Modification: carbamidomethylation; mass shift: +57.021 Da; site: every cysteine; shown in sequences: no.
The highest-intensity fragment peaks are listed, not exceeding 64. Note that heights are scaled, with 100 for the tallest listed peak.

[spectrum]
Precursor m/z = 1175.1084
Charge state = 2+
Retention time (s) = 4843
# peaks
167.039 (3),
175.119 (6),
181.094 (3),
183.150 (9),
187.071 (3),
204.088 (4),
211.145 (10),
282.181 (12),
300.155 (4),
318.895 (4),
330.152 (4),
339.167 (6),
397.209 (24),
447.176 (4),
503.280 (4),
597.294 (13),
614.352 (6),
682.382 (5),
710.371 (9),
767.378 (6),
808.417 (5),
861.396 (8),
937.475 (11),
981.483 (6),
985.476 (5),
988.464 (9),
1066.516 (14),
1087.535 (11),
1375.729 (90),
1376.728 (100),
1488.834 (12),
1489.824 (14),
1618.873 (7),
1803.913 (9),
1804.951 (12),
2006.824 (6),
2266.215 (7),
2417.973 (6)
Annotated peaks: 175.119 -> y1 +R, 767.378 -> y6, 937.475 -> y8 +GL, 1066.516 -> y9 +E, 1375.729 -> y12 +PLV, 1488.834 -> y13 +I, 1803.913 -> y16 +DAE, 861.396 -> b8, 282.181 -> int. PLA, 300.155 -> int. LAD, 397.209 -> int. PLAD, 1376.728 -> y12 iso1
Interpretation: YTPLADAEIPLVEGLSNVYER
Confidence in the match: 0.90
Modified residues: none
Calculated mass: 2348.1900 Da
Error: +5.2 ppm
Share of listed intensity explained: 63%
Backbone bonds with an ion: 7 of 20

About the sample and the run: Cleaved with trypsin. Fragmentation was carried out by HCD.